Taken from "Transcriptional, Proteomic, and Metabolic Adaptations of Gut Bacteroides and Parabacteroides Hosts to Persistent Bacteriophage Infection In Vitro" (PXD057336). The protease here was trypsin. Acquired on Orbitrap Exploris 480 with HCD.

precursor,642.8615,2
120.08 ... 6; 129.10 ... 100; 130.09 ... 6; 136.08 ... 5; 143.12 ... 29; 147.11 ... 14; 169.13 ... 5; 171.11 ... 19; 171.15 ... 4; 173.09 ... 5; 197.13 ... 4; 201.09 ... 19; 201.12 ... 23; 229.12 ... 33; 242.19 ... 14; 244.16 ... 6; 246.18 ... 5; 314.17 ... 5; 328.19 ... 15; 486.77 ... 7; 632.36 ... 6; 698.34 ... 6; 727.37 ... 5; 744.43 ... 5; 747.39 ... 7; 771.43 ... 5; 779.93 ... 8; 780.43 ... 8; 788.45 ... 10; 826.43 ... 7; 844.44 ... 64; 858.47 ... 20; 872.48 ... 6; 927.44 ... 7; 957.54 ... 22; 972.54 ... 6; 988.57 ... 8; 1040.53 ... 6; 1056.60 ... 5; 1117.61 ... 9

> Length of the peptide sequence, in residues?
It has 12 residues.

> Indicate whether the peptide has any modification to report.
No, none.

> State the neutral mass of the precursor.
Multiplying (m/z − 1.00728) by 2 gives a neutral mass of 1283.708 Da.

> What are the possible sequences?
- DLVVNVAQTTPK (prob. 0.99)

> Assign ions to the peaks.
y(1)-H2O 129.10
y(1)-NH3 130.09
y(1) 147.11
a(2) 201.12
b(2) 229.12
y(2) 244.16
b(3) 328.19
y(7) 744.43
y(8) 858.47
y(9) 957.54
y(10) 1056.60

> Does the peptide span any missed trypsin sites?
There are none.

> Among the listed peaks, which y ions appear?
y1, y2, y7, y8, y9 and y10.